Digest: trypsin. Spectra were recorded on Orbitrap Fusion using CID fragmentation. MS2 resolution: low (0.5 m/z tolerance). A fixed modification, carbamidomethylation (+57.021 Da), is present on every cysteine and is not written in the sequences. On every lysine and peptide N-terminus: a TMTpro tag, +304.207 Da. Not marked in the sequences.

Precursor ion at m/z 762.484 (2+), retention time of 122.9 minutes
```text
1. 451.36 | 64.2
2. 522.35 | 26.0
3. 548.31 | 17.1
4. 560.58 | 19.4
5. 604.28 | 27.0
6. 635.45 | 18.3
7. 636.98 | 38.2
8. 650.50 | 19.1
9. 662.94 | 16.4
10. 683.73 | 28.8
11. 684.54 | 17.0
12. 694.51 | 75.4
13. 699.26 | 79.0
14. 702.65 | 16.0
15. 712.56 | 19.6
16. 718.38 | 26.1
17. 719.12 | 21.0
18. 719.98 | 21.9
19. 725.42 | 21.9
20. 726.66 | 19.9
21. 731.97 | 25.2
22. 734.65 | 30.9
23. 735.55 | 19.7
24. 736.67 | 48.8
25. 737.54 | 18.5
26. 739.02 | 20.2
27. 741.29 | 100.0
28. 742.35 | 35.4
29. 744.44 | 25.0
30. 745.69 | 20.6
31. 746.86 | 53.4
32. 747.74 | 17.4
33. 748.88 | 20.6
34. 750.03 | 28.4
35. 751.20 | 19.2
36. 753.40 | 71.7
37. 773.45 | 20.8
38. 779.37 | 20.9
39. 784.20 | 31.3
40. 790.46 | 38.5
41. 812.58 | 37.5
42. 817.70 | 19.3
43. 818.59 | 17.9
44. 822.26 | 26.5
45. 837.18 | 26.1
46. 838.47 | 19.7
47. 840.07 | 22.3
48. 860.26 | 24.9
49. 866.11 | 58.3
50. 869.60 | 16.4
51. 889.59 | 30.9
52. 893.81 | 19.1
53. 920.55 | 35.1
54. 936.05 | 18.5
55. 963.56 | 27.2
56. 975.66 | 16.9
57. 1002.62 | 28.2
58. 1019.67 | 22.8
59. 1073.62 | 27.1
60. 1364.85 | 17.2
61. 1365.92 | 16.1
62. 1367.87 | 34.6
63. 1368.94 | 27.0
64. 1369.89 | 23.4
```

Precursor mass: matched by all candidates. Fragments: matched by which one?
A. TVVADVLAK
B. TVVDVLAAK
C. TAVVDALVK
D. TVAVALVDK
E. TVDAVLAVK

Answer: A (TVVADVLAK).

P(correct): 99%
Fragment ions: 451.36: y1; 522.35: y2; 604.28: b3; 635.45: y3; 734.65: y4; 753.40: precursor-H2O++; 790.46: b5; 889.59: b6; 920.55: y6; 1002.62: b7; 1019.67: y7; 1073.62: b8